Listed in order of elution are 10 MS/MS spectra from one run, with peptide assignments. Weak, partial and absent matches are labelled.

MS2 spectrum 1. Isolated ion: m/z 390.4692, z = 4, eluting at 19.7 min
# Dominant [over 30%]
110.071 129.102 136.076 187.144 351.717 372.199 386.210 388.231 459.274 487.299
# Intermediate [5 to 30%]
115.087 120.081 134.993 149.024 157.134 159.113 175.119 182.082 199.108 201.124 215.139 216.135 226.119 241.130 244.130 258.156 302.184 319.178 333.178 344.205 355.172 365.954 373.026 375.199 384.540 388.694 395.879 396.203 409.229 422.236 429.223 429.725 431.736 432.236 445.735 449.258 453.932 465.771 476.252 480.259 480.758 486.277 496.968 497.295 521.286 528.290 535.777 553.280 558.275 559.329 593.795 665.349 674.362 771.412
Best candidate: DKQKELDSKVRNV - confident, 99%
Mods: none; Chemical formula: C65H115N21O23; Monoisotopic mass: 1557.8475 Da; Backbone bonds with an ion: 6 of 12; Observed mass: 1557.848 Da
Interpreted peaks:
- 388.231: y3
- 487.299: y4
- 351.717: y6(2+)
- 409.229: y7(2+)
- 465.771: y8(2+)
- 244.130: b2
- 429.223: b7(2+)
- 521.286: y9-H2O(2+)
- 226.119: b2-H2O
- 216.135: a2
- 386.210: precursor-NH3(4+)

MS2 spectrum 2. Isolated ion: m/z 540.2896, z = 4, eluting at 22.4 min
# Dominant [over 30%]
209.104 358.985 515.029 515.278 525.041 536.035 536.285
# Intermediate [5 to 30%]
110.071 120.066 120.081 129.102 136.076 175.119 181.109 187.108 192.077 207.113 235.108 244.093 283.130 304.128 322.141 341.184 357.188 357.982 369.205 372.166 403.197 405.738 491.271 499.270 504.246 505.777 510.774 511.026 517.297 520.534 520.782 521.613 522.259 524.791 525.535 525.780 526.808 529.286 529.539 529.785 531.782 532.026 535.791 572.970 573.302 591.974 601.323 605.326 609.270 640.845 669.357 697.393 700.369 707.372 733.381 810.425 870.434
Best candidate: RAEHDRIARQWTKRYAT - fairly confident, 90%
Mods: none; Chemical formula: C93H148N34O26; Monoisotopic mass: 2157.1304 Da; Backbone bonds with an ion: 7 of 16; Observed mass: 2157.129 Da
Interpreted peaks:
- 120.066: y1
- 605.326: y9(2+)
- 640.845: y10(2+)
- 697.393: y11(2+)
- 517.297: y12(3+)
- 601.323: y14(3+)
- 357.188: b3
- 609.270: b5
- 369.205: b9(3+)
- 535.791: precursor-H2O(4+)
- 536.035: precursor-NH3(4+)
- 110.071: Imm-H
- 136.076: Imm-Y
- 536.285: precursor-NH3(4+) 13C

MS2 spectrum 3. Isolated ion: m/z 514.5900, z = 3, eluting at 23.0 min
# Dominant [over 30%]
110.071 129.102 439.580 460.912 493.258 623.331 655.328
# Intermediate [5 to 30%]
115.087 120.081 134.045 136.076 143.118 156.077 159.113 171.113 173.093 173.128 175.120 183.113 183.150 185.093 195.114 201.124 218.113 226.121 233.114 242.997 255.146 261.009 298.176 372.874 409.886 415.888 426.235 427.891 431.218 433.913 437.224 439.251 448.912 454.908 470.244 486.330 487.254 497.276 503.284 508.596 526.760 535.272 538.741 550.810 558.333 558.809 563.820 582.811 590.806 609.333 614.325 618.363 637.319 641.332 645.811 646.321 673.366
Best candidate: AVFRGRMSM[Oxidation]KEVD - tentative, 45%; else AVFRGRM[Oxidation]SMKEVD - tentative, 45%
Observed mass: 1540.748 Da
Interpreted peaks for the leading candidate:
- 134.045: y1
- 233.114: y2
- 171.113: b2
- 526.760: b9(2+)
- 590.806: b10(2+)
- 655.328: b11(2+)
- 646.321: b11-H2O(2+)
- 143.118: a2
- 493.258: precursor-CH4SO(3+)
- 120.081: Imm-F

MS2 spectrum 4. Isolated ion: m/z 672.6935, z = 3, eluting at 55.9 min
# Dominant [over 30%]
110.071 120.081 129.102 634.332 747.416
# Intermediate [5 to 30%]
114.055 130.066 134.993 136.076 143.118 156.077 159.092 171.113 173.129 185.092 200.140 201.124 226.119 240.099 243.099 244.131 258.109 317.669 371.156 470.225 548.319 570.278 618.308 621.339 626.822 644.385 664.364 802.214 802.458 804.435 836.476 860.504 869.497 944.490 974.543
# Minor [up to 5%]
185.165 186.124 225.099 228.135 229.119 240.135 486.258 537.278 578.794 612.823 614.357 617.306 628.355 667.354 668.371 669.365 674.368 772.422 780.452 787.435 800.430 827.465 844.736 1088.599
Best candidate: KDLEKWQNNLLPSRQF - confident, 99%
Mods: none; Chemical formula: C91H142N26O26; Monoisotopic mass: 2015.0589 Da; Backbone bonds with an ion: 11 of 15; Observed mass: 2015.059 Da
Interpreted peaks:
- 537.278: y4
- 634.332: y5
- 317.669: y5(2+)
- 747.416: y6
- 860.504: y7
- 974.543: y8
- 1088.599: y9
- 944.490: y15(2+)
- 244.131: b2
- 486.258: b4
- 614.357: b5
- 800.430: b6
- 578.794: b9(2+)
- 617.306: y5-NH3
- 226.119: b2-H2O
- 114.055: b2-NH3(2+)
- 570.278: b9-NH3(2+)
- 626.822: b10-NH3(2+)
- 120.081: Imm-F
- 159.092: Imm-W

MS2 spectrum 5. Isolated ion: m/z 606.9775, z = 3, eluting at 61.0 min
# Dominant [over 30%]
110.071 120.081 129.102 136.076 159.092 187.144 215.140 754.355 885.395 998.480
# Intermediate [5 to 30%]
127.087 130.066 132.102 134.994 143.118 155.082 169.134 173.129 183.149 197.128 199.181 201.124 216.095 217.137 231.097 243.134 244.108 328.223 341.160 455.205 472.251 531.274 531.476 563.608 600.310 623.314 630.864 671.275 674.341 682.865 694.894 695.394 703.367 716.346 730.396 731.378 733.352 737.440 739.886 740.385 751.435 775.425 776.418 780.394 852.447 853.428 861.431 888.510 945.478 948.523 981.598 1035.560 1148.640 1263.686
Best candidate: PGWNTDISNARAFKEL - confident, 99%
Mods: none; Chemical formula: C81H123N23O25; Monoisotopic mass: 1817.9060 Da; Backbone bonds with an ion: 9 of 15; Observed mass: 1817.911 Da
Interpreted peaks:
- 132.102: y1
- 948.523: y8
- 1035.560: y9
- 1148.640: y10
- 1263.686: y11
- 682.865: y12(2+)
- 739.886: y13(2+)
- 861.431: y15(2+)
- 155.082: b2
- 341.160: b3
- 455.205: b4
- 671.275: b6
- 243.134: y2-H2O
- 674.341: y12-NH3(2+)
- 731.378: y13-NH3(2+)
- 127.087: a2
- 120.081: Imm-F
- 159.092: Imm-W
- 740.385: y13(2+) 13C

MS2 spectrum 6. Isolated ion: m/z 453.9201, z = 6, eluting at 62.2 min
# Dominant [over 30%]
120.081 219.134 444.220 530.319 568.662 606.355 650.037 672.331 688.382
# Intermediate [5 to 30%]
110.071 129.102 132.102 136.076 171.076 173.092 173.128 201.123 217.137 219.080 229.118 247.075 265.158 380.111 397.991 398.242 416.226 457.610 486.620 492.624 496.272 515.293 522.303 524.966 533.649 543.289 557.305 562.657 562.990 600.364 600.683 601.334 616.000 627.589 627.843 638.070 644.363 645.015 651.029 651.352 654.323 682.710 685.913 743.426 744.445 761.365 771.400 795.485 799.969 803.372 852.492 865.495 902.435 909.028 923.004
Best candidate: VSRAEIDMLDIRAHFKRLYGKSL - fairly confident, 90%
Mods: none; Chemical formula: C121H200N36O33S; Monoisotopic mass: 2717.4799 Da; Backbone bonds with an ion: 9 of 22; Observed mass: 2717.477 Da
Interpreted peaks:
- 132.102: y1
- 219.134: y2
- 492.624: y12(3+)
- 530.319: y13(3+)
- 852.492: y14(2+)
- 568.662: y14(3+)
- 909.028: y15(2+)
- 606.355: y15(3+)
- 650.037: y16(3+)
- 688.382: y17(3+)
- 543.289: b5
- 771.400: b7
- 902.435: b8
- 201.123: y2-H2O
- 515.293: a5
- 444.220: internal SRAE
- 110.071: Imm-H
- 120.081: Imm-F
- 136.076: Imm-Y

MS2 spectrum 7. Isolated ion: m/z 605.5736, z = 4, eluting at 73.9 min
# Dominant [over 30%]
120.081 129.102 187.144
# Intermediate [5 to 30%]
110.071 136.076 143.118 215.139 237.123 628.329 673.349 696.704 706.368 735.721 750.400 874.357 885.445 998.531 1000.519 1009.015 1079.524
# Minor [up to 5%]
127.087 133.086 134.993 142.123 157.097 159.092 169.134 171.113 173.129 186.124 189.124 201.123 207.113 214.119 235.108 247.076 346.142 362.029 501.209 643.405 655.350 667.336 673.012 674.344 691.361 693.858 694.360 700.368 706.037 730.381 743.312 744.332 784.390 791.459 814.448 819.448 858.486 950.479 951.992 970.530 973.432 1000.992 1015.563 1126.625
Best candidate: TIGPASRSVETLKEMIKSGMNVA - fairly confident, 90%
Mods: none; Chemical formula: C102H179N29O34S2; Monoisotopic mass: 2418.2611 Da; Backbone bonds with an ion: 6 of 22; Observed mass: 2418.265 Da
Interpreted peaks:
- 189.124: y2
- 819.448: y8
- 950.479: y9
- 1079.524: y10
- 735.721: y21(3+)
- 215.139: b2
- 998.531: b10
- 171.113: y2-H2O
- 187.144: a2
- 970.530: a10

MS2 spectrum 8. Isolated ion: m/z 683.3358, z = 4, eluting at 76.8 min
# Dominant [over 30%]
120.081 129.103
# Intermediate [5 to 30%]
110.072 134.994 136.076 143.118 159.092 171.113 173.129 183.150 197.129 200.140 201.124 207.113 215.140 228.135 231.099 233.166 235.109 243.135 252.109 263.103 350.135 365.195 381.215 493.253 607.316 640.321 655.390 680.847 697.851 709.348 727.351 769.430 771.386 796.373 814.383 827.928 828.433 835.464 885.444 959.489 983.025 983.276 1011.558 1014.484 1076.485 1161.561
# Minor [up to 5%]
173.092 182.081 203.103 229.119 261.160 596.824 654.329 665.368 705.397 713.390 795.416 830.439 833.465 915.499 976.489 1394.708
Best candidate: HNIQFSSFDIFSDEEVRQGLKAY - confident, 99%
Mods: none; Chemical formula: C123H180N32O39; Monoisotopic mass: 2729.3085 Da; Backbone bonds with an ion: 14 of 22; Observed mass: 2729.314 Da
Interpreted peaks:
- 182.081: y1
- 381.215: y3
- 596.824: y10(2+)
- 654.329: y11(2+)
- 1394.708: y12
- 697.851: y12(2+)
- 771.386: y13(2+)
- 827.928: y14(2+)
- 885.444: y15(2+)
- 252.109: b2
- 365.195: b3
- 493.253: b4
- 640.321: b5
- 727.351: b6
- 814.383: b7
- 1076.485: b9
- 235.109: y2-H2O
- 709.348: b6-H2O
- 796.373: b7-H2O
- 143.118: internal GL-CO
- 171.113: internal GL
- 200.140: internal KA
- 201.124: internal DI-CO
- 228.135: internal NI
- 229.119: internal DI
- 233.166: internal IF-CO
- 261.160: internal IF
- 263.103: internal FD
- 350.135: internal SFD
- 110.072: Imm-H
- 120.081: Imm-F
- 136.076: Imm-Y
- 828.433: y14(2+) 13C

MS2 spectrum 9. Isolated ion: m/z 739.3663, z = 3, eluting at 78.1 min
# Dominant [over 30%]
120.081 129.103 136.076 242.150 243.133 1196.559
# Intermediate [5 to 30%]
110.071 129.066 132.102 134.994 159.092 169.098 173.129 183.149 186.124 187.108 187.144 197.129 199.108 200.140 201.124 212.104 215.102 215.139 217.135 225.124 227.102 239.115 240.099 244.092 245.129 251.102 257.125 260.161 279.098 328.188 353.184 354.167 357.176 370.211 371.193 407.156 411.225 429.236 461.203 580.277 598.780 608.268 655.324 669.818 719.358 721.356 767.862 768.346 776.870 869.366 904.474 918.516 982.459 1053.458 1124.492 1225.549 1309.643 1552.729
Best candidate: VDITATNHTNEIQDYLQQL - confident, 99%
Mods: none; Chemical formula: C95H150N26O35; Monoisotopic mass: 2215.0757 Da; Backbone bonds with an ion: 9 of 18; Observed mass: 2215.077 Da
Interpreted peaks:
- 132.102: y1
- 260.161: y2
- 215.102: b2
- 328.188: b3
- 429.236: b4
- 1196.559: b11
- 598.780: b11(2+)
- 1309.643: b12
- 655.324: b12(2+)
- 719.358: b13(2+)
- 1552.729: b14
- 776.870: b14(2+)
- 242.150: y2-H2O
- 243.133: y2-NH3
- 370.211: y3-H2O
- 371.193: y3-NH3
- 411.225: b4-H2O
- 767.862: b14-H2O(2+)
- 768.346: b14-NH3(2+)
- 187.108: a2
- 357.176: internal NEI
- 407.156: internal QDY
- 110.071: Imm-H
- 136.076: Imm-Y

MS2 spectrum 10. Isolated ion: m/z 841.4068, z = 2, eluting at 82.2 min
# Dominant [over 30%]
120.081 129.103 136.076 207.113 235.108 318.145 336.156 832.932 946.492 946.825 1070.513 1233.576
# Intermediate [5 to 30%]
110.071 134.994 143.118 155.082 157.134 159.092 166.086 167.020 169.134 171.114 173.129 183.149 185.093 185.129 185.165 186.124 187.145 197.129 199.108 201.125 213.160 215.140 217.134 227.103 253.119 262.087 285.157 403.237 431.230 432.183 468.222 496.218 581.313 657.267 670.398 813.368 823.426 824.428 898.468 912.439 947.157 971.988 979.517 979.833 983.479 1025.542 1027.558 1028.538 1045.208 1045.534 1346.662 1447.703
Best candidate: AYTLYSAVRPFGCSF - confident, 99%
Mods: none; Chemical formula: C79H112N18O21S; Monoisotopic mass: 1680.7970 Da; Backbone bonds with an ion: 10 of 14; Observed mass: 1680.799 Da
Interpreted peaks:
- 166.086: y1
- 253.119: y2
- 657.267: y6
- 813.368: y7
- 912.439: y8
- 983.479: y9
- 1070.513: y10
- 1233.576: y11
- 1346.662: y12
- 1447.703: y13
- 235.108: b2
- 336.156: b3
- 1025.542: b9
- 318.145: b3-H2O
- 431.230: b4-H2O
- 207.113: a2
- 143.118: internal AV-CO
- 171.114: internal AV
- 187.145: internal TL-CO
- 197.129: internal TL-H2O
- 215.140: internal TL
- 120.081: Imm-F
- 136.076: Imm-Y

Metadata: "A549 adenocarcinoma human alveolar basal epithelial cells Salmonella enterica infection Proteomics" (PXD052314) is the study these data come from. The study covers Escherichia coli and Homo sapiens. Digestion protocol: none (no protease). Acquisition details: instrument Orbitrap Exploris 480, fragmentation HCD.